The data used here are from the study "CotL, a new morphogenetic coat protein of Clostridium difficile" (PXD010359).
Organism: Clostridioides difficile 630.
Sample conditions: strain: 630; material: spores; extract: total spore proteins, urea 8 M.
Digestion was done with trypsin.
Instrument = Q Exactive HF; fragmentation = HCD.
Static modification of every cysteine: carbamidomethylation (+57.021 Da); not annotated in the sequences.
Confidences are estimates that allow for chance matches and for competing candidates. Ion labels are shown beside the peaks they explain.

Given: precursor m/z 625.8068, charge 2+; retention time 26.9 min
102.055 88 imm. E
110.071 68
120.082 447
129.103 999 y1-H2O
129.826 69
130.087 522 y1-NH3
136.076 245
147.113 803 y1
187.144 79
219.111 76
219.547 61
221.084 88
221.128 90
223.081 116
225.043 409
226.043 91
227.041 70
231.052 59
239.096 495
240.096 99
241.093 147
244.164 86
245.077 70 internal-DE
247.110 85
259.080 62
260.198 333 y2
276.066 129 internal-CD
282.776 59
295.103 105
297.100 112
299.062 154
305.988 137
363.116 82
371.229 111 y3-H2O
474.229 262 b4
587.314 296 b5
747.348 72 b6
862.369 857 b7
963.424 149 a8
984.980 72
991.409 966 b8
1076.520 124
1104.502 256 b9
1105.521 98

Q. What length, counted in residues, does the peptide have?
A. 10 residues.

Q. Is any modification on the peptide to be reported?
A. No, none.

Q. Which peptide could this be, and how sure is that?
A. RTSEICDELK
Est. probability: 0.99

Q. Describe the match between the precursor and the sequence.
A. A theoretical m/z of 625.8059 puts the error at +1.4 ppm.

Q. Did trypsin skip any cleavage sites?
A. 1 found, after R1.

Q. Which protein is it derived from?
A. Glycerol kinase (glpK2, Q18BQ0), residues 107 to 116.

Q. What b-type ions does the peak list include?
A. b4, b5, b6, b7, b8 and b9.